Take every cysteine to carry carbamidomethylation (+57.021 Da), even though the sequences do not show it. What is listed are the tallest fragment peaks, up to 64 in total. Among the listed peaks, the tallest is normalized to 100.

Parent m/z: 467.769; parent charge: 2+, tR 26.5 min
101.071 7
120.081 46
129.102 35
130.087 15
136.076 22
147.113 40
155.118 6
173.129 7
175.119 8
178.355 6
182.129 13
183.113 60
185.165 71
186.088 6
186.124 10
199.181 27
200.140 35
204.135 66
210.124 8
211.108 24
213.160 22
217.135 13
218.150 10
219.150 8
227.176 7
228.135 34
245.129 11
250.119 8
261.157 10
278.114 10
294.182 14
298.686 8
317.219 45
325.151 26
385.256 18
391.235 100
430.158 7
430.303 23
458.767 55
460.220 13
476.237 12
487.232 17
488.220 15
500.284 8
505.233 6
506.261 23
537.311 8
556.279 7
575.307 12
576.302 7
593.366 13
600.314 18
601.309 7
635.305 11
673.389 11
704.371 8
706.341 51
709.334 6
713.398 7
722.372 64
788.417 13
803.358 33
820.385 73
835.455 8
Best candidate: VIFVEEAK (confidence 0.90)
Modifications: none
Backbone bonds with an ion: 6 of 7
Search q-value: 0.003
Measured neutral mass: 933.523 Da
Matched peaks: 147.113 [y1], 218.150 [y2], 476.237 [y4], 575.307 [y5], 722.372 [y6], 835.455 [y7], 213.160 [b2], 788.417 [b7], 129.102 [y1-H2O], 130.087 [y1-NH3], 200.140 [y2-H2O], 704.371 [y6-H2O], 185.165 [a2], 458.767 [precursor-H2O^2], 505.233 [int(FVEE)], 120.081 [imm(F)]
Probably mixed in: INAEDPFK (2+, m/z 467.24): 228.135 [b2], 294.182 [y2], 391.235 [y3], 506.261 [y4], 635.305 [y5], 706.341 [y6], 820.385 [y7]

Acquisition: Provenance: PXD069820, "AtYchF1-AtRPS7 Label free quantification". The sample was sourced from Arabidopsis thaliana. enzyme=trypsin. Measured on Orbitrap Fusion Lumos (HCD).